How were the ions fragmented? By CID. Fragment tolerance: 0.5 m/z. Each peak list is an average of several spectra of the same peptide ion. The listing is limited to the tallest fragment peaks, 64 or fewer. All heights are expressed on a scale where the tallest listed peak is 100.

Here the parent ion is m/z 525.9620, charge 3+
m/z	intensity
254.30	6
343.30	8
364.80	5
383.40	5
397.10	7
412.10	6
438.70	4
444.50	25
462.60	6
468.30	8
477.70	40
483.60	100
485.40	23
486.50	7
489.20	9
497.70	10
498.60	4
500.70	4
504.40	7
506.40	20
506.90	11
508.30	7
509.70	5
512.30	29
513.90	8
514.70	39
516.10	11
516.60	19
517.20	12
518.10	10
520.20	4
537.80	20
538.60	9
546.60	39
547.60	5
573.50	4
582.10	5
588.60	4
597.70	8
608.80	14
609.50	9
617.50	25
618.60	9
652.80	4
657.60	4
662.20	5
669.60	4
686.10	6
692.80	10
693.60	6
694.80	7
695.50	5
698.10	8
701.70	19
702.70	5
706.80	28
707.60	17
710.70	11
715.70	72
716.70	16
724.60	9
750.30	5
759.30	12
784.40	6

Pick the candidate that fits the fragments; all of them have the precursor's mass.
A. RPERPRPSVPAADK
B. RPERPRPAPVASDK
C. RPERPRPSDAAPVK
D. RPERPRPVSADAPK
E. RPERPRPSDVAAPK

RPERPRPSDAAPVK, labeled C. The counts of b and y ions that match are 11 for A, 9 for B, 14 for C, 11 for D and 11 for E.

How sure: 99%
Fragment ions:
- 254.30: b2+
- 343.30: y3+
- 477.70: b13+++
- 485.40: y5+
- 486.50: y5+ iso1
- 489.20: b8++
- 546.60: b9++
- 597.70: y11++
- 617.50: b11++
- 710.70: y13++
- 715.70: b13++
- 784.40: y8+